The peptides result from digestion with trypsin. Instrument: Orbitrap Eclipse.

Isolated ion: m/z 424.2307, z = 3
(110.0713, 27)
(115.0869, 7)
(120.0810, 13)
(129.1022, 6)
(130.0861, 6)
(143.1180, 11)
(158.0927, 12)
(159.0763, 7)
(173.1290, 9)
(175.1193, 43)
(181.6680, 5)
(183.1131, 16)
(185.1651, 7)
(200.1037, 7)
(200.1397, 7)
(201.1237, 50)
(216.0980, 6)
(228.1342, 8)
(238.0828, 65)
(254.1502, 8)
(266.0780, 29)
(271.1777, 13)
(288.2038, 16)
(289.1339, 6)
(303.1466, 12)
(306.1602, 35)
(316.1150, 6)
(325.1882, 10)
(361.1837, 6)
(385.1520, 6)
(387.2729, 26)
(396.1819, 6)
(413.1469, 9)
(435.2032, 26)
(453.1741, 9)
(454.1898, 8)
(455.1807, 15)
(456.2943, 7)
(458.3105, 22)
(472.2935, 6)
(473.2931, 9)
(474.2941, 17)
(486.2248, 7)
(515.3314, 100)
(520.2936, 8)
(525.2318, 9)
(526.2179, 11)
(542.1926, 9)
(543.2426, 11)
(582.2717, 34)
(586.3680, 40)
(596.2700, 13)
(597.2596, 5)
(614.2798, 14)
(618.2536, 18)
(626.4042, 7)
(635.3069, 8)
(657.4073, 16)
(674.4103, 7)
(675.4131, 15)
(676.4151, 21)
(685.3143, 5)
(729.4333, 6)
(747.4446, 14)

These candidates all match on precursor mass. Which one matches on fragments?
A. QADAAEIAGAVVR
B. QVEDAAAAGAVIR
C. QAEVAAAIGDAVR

Best fit: B

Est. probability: 99%
Matched peaks: 175.1193: y1 | 288.2038: y2 | 387.2729: y3 | 458.3105: y4 | 515.3314: y5 | 586.3680: y6 | 657.4073: y7 | 228.1342: b2 | 543.2426: b5 | 614.2798: b6 | 685.3143: b7 | 158.0927: y1-NH3 | 271.1777: y2-NH3 | 454.1898: b4-H2O | 455.1807: b4-NH3 | 525.2318: b5-H2O | 526.2179: b5-NH3 | 596.2700: b6-H2O | 200.1397: a2 | 200.1037: internal-AAG | 316.1150: internal-EDA